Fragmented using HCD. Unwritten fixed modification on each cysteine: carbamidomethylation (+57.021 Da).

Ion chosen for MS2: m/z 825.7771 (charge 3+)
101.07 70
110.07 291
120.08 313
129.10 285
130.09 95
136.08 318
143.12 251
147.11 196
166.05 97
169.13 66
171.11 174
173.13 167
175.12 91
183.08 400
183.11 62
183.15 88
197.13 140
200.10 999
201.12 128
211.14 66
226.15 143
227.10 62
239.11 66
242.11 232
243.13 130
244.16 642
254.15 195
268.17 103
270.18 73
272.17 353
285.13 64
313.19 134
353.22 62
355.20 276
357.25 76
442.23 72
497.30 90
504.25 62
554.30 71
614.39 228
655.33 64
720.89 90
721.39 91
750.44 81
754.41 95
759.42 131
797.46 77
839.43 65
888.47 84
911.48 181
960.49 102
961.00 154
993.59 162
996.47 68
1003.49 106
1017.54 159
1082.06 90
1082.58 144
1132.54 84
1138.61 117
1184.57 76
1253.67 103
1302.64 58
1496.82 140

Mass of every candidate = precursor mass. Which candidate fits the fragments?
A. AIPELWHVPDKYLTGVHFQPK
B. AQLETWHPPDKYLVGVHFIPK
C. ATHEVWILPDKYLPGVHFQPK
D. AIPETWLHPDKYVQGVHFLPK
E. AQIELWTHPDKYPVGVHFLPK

E - AQIELWTHPDKYPVGVHFLPK.

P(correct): 99%
Peak assignments:
mz,ion
101.07,imm(Q)
110.07,imm(H)
120.08,imm(F)
129.10,y1-H2O
130.09,y1-NH3
136.08,imm(Y)
147.11,y1
169.13,PV-CO internal
183.08,b2-NH3
183.15,LP-CO internal
197.13,PV internal
200.10,b2
211.14,LP internal
226.15,y2-H2O
239.11,TH internal
243.13,IE internal
244.16,y2
254.15,PVG internal
285.13,HF internal
313.19,b3
353.22,PVGV internal
357.25,y3
442.23,b4
497.30,y9²⁺
504.25,PDKY internal
797.46,y7
961.00,y16²⁺
993.59,y9
1017.54,y17²⁺
1082.06,y18²⁺
1138.61,y19²⁺
1302.64,b11-NH3
1496.82,y13